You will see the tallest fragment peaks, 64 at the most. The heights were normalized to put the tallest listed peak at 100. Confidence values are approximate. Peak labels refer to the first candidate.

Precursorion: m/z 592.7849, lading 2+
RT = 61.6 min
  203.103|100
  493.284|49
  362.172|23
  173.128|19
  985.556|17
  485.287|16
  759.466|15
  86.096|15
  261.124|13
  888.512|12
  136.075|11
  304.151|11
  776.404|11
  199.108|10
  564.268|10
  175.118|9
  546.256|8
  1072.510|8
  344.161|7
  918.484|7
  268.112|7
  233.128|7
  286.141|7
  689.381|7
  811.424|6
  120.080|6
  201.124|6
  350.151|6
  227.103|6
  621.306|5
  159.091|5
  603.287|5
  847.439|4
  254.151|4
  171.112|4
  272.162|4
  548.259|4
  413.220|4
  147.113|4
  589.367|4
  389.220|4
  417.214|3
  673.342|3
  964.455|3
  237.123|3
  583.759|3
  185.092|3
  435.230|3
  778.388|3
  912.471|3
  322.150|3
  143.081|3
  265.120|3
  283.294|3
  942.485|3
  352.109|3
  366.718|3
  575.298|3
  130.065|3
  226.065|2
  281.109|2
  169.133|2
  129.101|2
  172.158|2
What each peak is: 203.103: y2, 304.151: y3, 564.268: y5, 171.112: b2, 272.162: b3, 435.230: b4, 621.306: b5, 185.092: y2-H2O, 286.141: y3-H2O, 546.256: y5-H2O, 254.151: b3-H2O, 417.214: b4-H2O, 603.287: b5-H2O, 964.455: b8-H2O, 344.161: int. PYT-H2O, 362.172: int. PYT, 86.096: imm(L/I), 136.075: imm(Y), 159.091: imm(W)
Sequence: LGTYWPYTPS (confidence 99%)
PTMs: none | Elemental formula: C58H77N11O16 | Calculated mass: 1183.5550 Da | Explained intensity: 43% | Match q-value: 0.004 | Termini: one end was not made by the enzyme | Order taken from the database: L1-G2, P6-Y7, P9-S10

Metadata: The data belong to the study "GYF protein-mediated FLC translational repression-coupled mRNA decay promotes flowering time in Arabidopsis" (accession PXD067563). Sampled organism(s): Arabidopsis thaliana. Sample conditions: material: seedlings; time: 1 week old; genotype: wild type; treatment: GFP-Trap pull-down; extract: GFP-Trap immunoprecipitate, on-bead digest. The digestion used trypsin. These are HCD spectra acquired on Orbitrap Eclipse.